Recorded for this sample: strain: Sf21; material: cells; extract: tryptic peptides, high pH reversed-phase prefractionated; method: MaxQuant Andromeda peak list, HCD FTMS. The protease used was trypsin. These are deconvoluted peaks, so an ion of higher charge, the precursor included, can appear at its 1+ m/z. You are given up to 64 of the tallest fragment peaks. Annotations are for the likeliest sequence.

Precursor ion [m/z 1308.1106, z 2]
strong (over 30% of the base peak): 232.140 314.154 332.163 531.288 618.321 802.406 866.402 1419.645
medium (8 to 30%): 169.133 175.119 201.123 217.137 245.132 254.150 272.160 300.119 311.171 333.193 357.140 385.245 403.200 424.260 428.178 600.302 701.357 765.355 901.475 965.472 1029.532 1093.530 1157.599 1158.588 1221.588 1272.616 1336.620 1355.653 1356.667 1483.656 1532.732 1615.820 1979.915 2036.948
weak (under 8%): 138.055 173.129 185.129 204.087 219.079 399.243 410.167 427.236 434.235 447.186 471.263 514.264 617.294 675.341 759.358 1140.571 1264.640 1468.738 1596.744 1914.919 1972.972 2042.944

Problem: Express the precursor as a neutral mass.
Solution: Evaluating 2 × (m/z − 1.00728) gives 2614.207 Da.

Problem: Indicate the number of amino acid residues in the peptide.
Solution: 24 residues in total.

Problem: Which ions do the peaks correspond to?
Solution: 175.119 y1 +R | 232.140 y2 +G | 434.235 y4 +TT | 531.288 y5 +P | 618.321 y6 +S | 765.355 y7 +M(ox) | 866.402 y8 +T | 965.472 y9 +V | 1093.530 y10 +Q | 1221.588 y11 +Q | 1336.620 y12 +D | 1483.656 y13 +M(ox) | 1596.744 y14 +L | 245.132 b2 +LM | 332.163 b3 +S | 514.264 y5-NH3 | 701.357 y7-CH4SO | 802.406 y8-CH4SO | 901.475 y9-CH4SO | 1029.532 y10-CH4SO | 1272.616 y12-CH4SO | 1419.645 y13-CH4SO | 1532.732 y14-CH4SO | 314.154 b3-H2O | 427.236 b4-H2O | 217.137 a2 | 173.129 SL-CO internal | 185.129 LA internal | 201.123 SL internal | 219.079 MS internal | 254.150 SLA-H2O internal | 272.160 SLA internal | 300.119 PSD internal | 357.140 GPSD internal | 403.200 MSLA internal | 447.186 PSDF internal

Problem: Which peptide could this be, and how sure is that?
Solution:
* LMSLAGPSDFLM(ox)DQQVTM(ox)SPTTGR (very strong)

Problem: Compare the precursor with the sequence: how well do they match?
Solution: Against the calculated m/z of 1308.1111, the error is -0.4 ppm.

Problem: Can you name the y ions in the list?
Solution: y1, y2, y4, y5, y6, y7, y8, y9, y10, y11, y12, y13 and y14.